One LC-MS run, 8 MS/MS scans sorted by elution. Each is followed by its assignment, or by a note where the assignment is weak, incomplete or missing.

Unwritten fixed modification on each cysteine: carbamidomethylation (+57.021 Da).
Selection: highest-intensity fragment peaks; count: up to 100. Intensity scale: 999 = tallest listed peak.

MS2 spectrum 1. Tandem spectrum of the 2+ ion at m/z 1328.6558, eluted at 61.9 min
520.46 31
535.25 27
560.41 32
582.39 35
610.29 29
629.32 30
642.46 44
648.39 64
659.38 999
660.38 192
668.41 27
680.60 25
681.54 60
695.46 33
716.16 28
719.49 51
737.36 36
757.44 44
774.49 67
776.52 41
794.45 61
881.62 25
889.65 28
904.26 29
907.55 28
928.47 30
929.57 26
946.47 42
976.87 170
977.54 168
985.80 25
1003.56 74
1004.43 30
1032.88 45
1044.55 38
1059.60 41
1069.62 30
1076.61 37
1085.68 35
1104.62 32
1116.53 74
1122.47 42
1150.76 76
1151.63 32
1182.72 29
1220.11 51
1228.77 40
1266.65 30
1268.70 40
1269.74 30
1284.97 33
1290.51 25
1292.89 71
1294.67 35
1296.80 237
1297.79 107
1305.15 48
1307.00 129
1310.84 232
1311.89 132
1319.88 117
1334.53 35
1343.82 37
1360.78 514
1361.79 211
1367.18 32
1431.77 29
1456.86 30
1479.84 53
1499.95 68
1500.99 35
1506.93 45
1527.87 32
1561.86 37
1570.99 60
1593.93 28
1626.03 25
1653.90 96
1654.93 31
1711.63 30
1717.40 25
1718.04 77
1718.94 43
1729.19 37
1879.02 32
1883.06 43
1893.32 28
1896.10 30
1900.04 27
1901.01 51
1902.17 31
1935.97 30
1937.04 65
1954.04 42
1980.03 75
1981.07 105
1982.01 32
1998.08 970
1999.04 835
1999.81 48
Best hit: SLSVTSESMFARPIFGTADVAEQGR
Chance of being right: 90%
Alternatives: none
Monoisotopic mass: 2655.2963 Da; Precursor mass error: +0.3 ppm; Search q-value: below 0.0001; Residues the ladder does not order: S1-E7, S8-F10, A11-R12, P13-I14, T17-A18, A21-R25
What each peak is: {"659.38": "y_6", "1998.08": "b_19", "1999.04": "b_19 M+1", "1360.78": "y_13", "1296.80": "b_12", "1361.79": "y_13 M+1", "660.38": "y_6 M+1", "976.87": "y_18^2", "1319.88": "precursor-18^2", "1297.79": "b_12 M+1", "1981.07": "b_19-17", "1653.90": "b_15", "1718.04": "y_16-17", "1150.76": "y_11", "1980.03": "b_19-18", "1003.56": "y_10", "1499.95": "y_14-17", "774.49": "y_7", "1506.93": "b_14", "642.46": "y_6-17", "757.44": "y_7-17", "1883.06": "b_18", "1718.94": "y_16-17 M+1", "946.47": "y_9", "1268.70": "a_12", "1343.82": "y_13-17", "1500.99": "y_14-17 M+1", "1982.01": "b_19-17 M+1", "560.41": "y_5", "1151.63": "y_11 M+1", "1654.93": "b_15 M+1", "1004.43": "y_10 M+1", "1069.62": "b_10"}

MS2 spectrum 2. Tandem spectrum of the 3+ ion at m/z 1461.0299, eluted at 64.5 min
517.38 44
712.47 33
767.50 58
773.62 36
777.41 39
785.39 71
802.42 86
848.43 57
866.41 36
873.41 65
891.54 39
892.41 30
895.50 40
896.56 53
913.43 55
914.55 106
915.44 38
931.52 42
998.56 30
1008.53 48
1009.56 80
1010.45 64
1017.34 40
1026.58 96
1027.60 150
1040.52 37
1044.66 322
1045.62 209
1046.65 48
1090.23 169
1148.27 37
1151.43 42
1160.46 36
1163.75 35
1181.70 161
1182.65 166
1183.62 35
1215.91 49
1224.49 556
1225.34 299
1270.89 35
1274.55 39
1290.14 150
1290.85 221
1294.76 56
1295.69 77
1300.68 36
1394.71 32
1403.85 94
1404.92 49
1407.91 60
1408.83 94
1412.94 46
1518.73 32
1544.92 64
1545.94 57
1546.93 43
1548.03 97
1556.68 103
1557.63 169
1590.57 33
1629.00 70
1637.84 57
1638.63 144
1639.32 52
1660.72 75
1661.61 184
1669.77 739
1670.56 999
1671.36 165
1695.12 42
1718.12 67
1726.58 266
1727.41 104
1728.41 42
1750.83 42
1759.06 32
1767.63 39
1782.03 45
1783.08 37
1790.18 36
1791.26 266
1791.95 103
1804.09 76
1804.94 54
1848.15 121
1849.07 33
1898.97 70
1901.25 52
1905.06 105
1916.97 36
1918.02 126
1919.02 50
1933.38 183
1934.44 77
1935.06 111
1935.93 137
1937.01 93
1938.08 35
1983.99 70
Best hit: TTDVTGNIELPEGTEM(ox)VMPGDNTTMSVHLIHPVAMEEQLK
Chance of being right: 60%
Alternatives: TTDVTGNIELPEGTEMVM(ox)PGDNTTMSVHLIHPVAMEEQLK, probability 25%
Localization is not certain.
Protein: Elongation factor Tu (tuf, U1G9Y4)
What each peak is (best match): {"1669.77": "y_30^2 or b_31^2", "1224.49": "y_22^2", "1044.66": "y_9 or b_10", "1933.38": "b_36^2", "1181.70": "y_10", "1027.60": "b_10-17 or y_9-17", "1935.93": "b_18 M+1", "1918.02": "b_18-17", "1935.06": "b_18", "914.55": "b_9-17", "1556.68": "y_28^2", "1026.58": "b_10-18 or y_9-18", "1403.85": "y_25-18^2", "802.42": "b_8", "1718.12": "b_32^2", "1544.92": "y_13", "1407.91": "y_12", "848.43": "y_7", "1545.94": "y_13 M+1", "1294.76": "y_11", "1919.02": "b_18-17 M+1", "1412.94": "y_25^2", "517.38": "y_4", "931.52": "b_9", "1767.63": "b_33^2", "777.41": "y_6", "915.44": "b_9-17 M+1", "1916.97": "b_18-18", "1163.75": "y_10-18"}

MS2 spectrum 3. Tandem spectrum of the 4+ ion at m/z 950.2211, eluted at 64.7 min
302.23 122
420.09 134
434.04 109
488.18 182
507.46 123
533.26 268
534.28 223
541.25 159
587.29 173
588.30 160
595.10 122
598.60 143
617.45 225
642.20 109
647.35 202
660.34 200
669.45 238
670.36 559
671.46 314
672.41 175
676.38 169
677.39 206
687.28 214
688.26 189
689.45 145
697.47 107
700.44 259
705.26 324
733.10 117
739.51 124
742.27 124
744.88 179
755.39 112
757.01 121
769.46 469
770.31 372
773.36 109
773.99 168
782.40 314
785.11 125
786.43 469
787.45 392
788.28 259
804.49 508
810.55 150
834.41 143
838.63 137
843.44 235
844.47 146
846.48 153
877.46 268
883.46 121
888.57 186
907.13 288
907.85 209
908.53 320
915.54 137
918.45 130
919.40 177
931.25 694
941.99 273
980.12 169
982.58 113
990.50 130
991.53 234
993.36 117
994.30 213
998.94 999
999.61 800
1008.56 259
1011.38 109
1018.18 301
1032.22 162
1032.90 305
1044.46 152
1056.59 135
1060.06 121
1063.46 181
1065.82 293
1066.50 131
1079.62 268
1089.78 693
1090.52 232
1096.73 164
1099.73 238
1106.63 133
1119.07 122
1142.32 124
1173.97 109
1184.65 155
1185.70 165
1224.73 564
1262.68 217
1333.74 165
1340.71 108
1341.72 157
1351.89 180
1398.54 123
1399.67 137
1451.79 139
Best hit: VFGNDATVGFAGSQGNFQLNVFKPVM(ox)AHACLESIR
Chance of being right: 90%
Alternatives: none
Monoisotopic mass: 3796.8454 Da; Precursor mass error: +2.6 ppm; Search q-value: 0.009; Protein: Fumarate hydratase class II (fumC, U1FE75); Residues the ladder does not order: V1-D5, A6-T7, G9-F10, G12-K23, P24-M26, A27-C30, L31-R35
What each peak is: {"998.94": "y_27^3", "931.25": "y_25^3", "804.49": "b_8", "786.43": "b_8-18", "705.26": "b_7", "1079.62": "b_11", "533.26": "b_5", "1008.56": "b_10", "700.44": "y_12^2", "843.44": "b_9-18", "991.53": "b_10-17", "617.45": "y_5", "677.39": "a_7", "587.29": "b_6-17", "1399.67": "y_12", "1056.59": "y_9", "990.50": "b_10-18"}

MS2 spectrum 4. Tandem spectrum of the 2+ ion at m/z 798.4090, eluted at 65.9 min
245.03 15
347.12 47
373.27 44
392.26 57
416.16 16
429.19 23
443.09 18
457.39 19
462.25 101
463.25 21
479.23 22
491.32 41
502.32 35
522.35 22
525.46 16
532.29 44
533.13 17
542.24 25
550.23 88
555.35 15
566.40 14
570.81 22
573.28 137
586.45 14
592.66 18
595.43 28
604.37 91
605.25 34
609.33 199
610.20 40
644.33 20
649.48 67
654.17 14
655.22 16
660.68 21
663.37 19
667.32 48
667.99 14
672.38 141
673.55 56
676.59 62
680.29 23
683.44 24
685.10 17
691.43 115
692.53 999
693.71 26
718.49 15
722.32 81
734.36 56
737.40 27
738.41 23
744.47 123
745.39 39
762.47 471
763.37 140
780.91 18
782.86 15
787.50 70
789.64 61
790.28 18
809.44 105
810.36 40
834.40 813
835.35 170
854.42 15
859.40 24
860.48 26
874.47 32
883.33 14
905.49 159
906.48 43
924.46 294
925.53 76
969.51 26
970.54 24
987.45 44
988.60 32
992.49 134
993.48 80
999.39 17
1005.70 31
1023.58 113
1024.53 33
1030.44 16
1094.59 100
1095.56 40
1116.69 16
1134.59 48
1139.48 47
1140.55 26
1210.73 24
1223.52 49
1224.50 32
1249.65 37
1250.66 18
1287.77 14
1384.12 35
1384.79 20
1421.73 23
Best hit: VLPFFSAPGNM(ox)MLR
Chance of being right: 50%
Alternatives: VLPFFSAPGNMM(ox)LR, probability 45%
Localization is not certain.
Protein: Dihydroorotate dehydrogenase 2 (H641_03812, U1FC64)
What each peak is (best match): {"692.53": "y_12^2", "834.40": "y_7", "762.47": "b_7", "835.35": "y_7 M+1", "905.49": "y_8", "763.37": "b_7 M+1", "992.49": "y_9", "744.47": "b_7-18", "691.43": "b_6", "604.37": "b_5", "993.48": "y_9 M+1", "1139.48": "y_10", "906.48": "y_8 M+1", "745.39": "b_7-18 M+1", "605.25": "b_5 M+1", "737.40": "y_6", "1140.55": "y_10 M+1", "859.40": "b_8", "1421.73": "b_13", "680.29": "y_5"}

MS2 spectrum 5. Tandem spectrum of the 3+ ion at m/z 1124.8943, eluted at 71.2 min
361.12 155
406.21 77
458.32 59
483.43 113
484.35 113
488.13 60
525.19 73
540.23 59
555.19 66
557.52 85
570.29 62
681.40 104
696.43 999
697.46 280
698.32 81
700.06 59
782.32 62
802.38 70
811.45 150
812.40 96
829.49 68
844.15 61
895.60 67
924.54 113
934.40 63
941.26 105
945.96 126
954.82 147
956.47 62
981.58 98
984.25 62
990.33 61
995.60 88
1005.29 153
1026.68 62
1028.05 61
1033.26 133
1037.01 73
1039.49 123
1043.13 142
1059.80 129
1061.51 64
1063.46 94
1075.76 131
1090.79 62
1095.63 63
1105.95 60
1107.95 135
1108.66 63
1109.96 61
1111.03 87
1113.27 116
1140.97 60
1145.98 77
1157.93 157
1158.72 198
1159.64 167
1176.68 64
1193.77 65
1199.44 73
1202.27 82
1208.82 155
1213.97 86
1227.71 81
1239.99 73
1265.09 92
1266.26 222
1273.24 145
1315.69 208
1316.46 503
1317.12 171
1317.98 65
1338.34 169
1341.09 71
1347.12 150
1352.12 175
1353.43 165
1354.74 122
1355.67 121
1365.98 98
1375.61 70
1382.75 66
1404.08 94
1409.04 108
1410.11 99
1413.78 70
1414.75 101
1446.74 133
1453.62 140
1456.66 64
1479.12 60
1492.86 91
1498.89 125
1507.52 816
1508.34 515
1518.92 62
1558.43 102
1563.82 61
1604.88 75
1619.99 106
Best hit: MQTPVDATNTPAWATLAHLQSTLIDGPHVMR
Chance of being right: 90%
Alternatives: none
Monoisotopic mass: 3371.6755 Da; Precursor mass error: -4.3 ppm; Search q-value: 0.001; Protein: Glucose-6-phosphate isomerase (pgi, A0A9X5R2Z1); Residues the ladder does not order: M1-T3, D6-A7, N9-T10, P11-A12, A14-L23, G26-R31
What each peak is: {"696.43": "y_6", "697.46": "y_6 M+1", "1315.69": "y_24^2", "1157.93": "y_21^2", "361.12": "b_3", "811.45": "y_7", "924.54": "y_8", "1409.04": "y_26^2", "812.40": "y_7 M+1", "1265.09": "y_23^2", "1227.71": "b_12", "406.21": "y_7^2", "525.19": "y_4-17", "1413.78": "b_13", "1456.66": "a_14", "458.32": "b_4", "540.23": "b_5-17"}

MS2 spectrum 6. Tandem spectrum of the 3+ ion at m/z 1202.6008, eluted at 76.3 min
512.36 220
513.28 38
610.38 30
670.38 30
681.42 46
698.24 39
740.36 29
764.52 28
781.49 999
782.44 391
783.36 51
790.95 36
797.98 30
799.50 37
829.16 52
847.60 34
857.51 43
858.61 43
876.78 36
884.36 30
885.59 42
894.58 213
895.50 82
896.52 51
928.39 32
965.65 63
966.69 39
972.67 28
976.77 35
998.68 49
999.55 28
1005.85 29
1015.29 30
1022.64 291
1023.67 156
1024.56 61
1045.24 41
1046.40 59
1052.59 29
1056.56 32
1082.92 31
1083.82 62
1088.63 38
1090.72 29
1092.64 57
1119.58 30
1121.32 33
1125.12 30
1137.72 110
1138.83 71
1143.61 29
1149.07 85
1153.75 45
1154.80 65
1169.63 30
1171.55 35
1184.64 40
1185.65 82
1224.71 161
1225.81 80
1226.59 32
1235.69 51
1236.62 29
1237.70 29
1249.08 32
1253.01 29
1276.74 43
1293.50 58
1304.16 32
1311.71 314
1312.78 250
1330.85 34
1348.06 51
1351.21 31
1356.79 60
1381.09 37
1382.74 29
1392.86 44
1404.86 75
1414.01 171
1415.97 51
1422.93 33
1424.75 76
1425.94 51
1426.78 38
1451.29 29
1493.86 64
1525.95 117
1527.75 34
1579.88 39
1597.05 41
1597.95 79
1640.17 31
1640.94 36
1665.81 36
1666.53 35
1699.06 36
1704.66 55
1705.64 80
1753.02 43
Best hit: AGEPDDLWLRPEIFEQLATLSSDGALPGDHVTR
Chance of being right: 99%
Alternatives: none
Monoisotopic mass: 3604.7798 Da; Precursor mass error: +0.2 ppm; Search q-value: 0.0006; Protein: CRISPR-associated protein CasA (L860_05635, A0A9X5LVB2); Residues the ladder does not order: A1-R10, P11-A18, P27-D29, H30-R33
What each peak is: {"781.49": "y_7", "782.44": "y_7 M+1", "1311.71": "y_13", "1022.64": "y_10", "1312.78": "y_13 M+1", "512.36": "y_4", "894.58": "y_8", "1224.71": "y_12", "1023.67": "y_10 M+1", "1525.95": "y_15", "1137.72": "y_11", "895.50": "y_8 M+1", "1225.81": "y_12 M+1", "1424.75": "y_14", "1138.83": "y_11 M+1", "965.65": "y_9", "1356.79": "b_25^2", "1425.94": "y_14 M+1", "1153.75": "b_10", "966.69": "y_9 M+1", "513.28": "y_4 M+1", "610.38": "y_5-17"}

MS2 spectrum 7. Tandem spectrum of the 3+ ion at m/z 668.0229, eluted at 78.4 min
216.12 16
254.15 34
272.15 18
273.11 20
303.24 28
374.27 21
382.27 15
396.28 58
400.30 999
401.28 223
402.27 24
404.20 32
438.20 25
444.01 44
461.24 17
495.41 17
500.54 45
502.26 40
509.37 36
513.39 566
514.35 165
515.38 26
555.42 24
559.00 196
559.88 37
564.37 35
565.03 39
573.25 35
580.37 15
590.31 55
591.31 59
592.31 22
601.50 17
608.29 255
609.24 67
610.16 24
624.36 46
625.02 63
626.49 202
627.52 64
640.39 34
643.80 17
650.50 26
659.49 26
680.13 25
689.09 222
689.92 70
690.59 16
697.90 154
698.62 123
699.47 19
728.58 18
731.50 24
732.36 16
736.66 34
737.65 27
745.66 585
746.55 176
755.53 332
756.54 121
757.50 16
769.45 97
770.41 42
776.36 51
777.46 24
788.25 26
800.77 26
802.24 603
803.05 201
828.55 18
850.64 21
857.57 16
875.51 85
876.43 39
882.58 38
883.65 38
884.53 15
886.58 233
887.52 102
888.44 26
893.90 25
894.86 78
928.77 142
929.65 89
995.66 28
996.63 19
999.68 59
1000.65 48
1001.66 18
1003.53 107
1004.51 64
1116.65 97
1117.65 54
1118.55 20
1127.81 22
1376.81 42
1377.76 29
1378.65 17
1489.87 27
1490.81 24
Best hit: SQGMGFPAVQLMELIPGVK
Chance of being right: 99%
Alternatives: none
Monoisotopic mass: 2001.0427 Da; Precursor mass error: +2.1 ppm; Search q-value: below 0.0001; Residues the ladder does not order: S1-Q2, P7-A8, G17-V18
What each peak is: {"400.30": "y_4", "802.24": "b_15^2", "745.66": "b_14^2", "513.39": "y_5", "755.53": "y_7", "608.29": "b_6", "886.58": "y_8", "401.28": "y_4 M+1", "689.09": "b_13^2 or y_13-18^2", "626.49": "y_6", "559.00": "b_11^2", "514.35": "y_5 M+1", "697.90": "y_13^2", "928.77": "b_18^2", "756.54": "y_7 M+1", "1003.53": "b_10", "887.52": "y_8 M+1", "1116.65": "b_11", "875.51": "b_9", "609.24": "b_6 M+1", "1004.51": "b_10 M+1", "627.52": "y_6 M+1", "591.31": "b_6-17", "999.68": "y_9", "590.31": "b_6-18", "1117.65": "b_11 M+1", "776.36": "b_8", "624.36": "b_12^2", "500.54": "y_9^2", "502.26": "b_10^2", "876.43": "b_9 M+1", "564.37": "y_10^2", "404.20": "b_4", "303.24": "y_3", "1489.87": "b_14", "777.46": "b_8 M+1", "1490.81": "b_14 M+1", "1127.81": "y_10", "592.31": "b_6-17 M+1", "850.64": "b_16^2", "273.11": "b_3", "461.24": "b_5", "216.12": "b_2"}

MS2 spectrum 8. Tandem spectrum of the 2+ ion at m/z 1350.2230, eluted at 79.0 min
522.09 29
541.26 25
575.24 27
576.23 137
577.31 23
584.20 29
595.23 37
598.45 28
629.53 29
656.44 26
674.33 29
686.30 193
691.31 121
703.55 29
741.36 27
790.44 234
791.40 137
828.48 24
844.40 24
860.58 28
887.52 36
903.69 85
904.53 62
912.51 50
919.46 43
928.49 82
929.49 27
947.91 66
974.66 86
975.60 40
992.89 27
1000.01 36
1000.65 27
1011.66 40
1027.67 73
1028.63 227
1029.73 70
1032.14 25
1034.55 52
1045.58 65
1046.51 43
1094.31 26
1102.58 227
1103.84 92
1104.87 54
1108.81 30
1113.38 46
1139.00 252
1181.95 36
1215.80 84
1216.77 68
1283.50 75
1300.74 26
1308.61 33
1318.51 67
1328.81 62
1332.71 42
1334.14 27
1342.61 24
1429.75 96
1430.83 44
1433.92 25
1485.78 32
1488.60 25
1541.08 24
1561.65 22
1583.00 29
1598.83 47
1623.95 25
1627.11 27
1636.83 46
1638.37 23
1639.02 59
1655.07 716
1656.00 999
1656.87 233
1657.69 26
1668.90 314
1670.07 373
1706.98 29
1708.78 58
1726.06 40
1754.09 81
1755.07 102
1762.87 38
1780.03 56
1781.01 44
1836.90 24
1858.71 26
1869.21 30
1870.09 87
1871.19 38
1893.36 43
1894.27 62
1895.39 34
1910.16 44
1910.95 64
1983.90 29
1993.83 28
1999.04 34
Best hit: QLLANYQDVPQTLIQAIVDSNTVR
Chance of being right: 99%
Alternatives: none
Monoisotopic mass: 2698.4290 Da; Precursor mass error: +0.9 ppm; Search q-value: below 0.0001; Residues the ladder does not order: Q1-Y6, P10-Q11, S20-R24
What each peak is: {"1655.07": "y_15", "790.44": "y_7", "1028.63": "b_9-17", "1102.58": "y_10", "686.30": "b_6-17", "791.40": "y_7 M+1", "576.23": "y_5", "691.31": "y_6", "1755.07": "y_16 M+1", "1429.75": "y_13", "974.66": "y_9", "903.69": "y_8", "1215.80": "y_11", "928.49": "b_8-18", "1754.09": "y_16", "1027.67": "b_9-18", "1029.73": "b_9-17 M+1", "1216.77": "y_11 M+1", "1045.58": "b_9", "904.53": "y_8 M+1", "1328.81": "y_12", "1780.03": "b_16-17", "1781.01": "b_16-17 M+1", "1430.83": "y_13 M+1", "1910.16": "b_17", "1046.51": "b_9 M+1", "975.60": "y_9 M+1", "1726.06": "b_15", "1869.21": "y_17", "674.33": "y_6-17", "703.55": "b_6", "577.31": "y_5 M+1"}

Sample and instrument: The sample under study is from Cutibacterium granulosum DSM 20700. Proteins were proteolysed with trypsin. The peptide ions were fragmented by CID; the mass spectrometer was Orbitrap Fusion Lumos. Fragments were measured at unit resolution, so match them within 0.5 m/z.